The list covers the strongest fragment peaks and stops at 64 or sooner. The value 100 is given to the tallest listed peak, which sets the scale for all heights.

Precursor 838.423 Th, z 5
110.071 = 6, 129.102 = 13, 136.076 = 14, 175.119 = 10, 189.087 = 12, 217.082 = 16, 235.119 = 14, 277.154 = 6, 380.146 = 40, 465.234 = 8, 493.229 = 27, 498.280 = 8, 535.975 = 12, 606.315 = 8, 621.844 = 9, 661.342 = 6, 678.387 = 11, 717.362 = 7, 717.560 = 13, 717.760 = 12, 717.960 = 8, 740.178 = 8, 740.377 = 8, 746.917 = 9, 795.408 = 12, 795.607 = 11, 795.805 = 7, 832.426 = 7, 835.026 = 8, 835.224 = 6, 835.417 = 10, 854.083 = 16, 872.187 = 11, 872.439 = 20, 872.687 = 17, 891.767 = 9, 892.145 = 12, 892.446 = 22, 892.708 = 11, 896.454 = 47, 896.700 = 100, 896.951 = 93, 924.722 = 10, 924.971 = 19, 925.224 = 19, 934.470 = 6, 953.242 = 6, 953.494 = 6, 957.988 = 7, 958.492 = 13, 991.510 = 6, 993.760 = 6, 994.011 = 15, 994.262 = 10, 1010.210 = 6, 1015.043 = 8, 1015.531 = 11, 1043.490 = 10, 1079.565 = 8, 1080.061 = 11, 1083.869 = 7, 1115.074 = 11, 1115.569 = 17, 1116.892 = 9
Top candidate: SEYILPHVDGYLKLGQDYDC[Propionamide]SDIHLAVNSRPTWRR (confidence 0.35)
Precursor neutral mass: 4187.079 Da
Fragment assignments:
Imm-H	110.07
Imm-Y	136.08
y1+	175.12
a2+	189.09
b2+	217.08
b3+	380.15
a4+	465.23
b4+	493.23
y12+++	498.28
y13+++	535.98
b5+	606.32
y10++	621.84
y16+++	661.34
y11++	678.39
y12++	746.92
y21+++	854.08
y22+++	891.77
y23+++	934.47
y16++	991.51
y27+++	1083.87
y28+++	1116.89

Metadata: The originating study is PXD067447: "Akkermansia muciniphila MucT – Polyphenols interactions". Origin (species): Akkermansia muciniphila ATCC BAA-835. The protease here was trypsin. Acquisition: HCD on Orbitrap Exploris 480.